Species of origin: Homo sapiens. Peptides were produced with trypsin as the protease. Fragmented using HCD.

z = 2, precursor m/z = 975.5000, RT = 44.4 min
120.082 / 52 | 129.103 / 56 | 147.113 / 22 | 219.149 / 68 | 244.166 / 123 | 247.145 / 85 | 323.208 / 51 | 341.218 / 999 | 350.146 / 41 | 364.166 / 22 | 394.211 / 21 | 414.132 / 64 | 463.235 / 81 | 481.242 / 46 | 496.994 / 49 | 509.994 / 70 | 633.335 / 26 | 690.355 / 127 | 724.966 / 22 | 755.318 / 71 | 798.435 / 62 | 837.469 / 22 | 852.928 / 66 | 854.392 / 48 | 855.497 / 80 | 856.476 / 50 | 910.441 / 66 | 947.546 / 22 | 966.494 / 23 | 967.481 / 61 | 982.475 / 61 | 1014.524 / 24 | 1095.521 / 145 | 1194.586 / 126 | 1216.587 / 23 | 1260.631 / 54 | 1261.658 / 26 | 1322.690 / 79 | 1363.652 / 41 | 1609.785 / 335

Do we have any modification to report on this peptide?
No modification to report.

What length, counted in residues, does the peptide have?
A total of 17 residues.

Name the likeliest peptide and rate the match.
- FVFSFKVGQGYPHDPPK - 99%

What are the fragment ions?
y1 at 147.11 | y2 at 244.17 | y3 at 341.22 | y6 at 690.36 | y8 at 910.44 | y10 at 1095.52 | y11 at 1194.59 | y12 at 1322.69 | b2 at 247.15 | b3 at 394.21 | b4 at 481.24 | b11 at 1260.63 | b14 at 1609.79 | y1-H2O at 129.10 | y3-H2O at 323.21 | b4-H2O at 463.24 | b7-H2O at 837.47 | a2 at 219.15 | precursor-H2O 2+ at 966.49 | int. PHD at 350.15 | imm(F) at 120.08

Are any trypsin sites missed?
Cleavage did not occur after K6; the total is 1.

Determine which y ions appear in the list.
y1, y2, y3, y6, y8, y10, y11 and y12.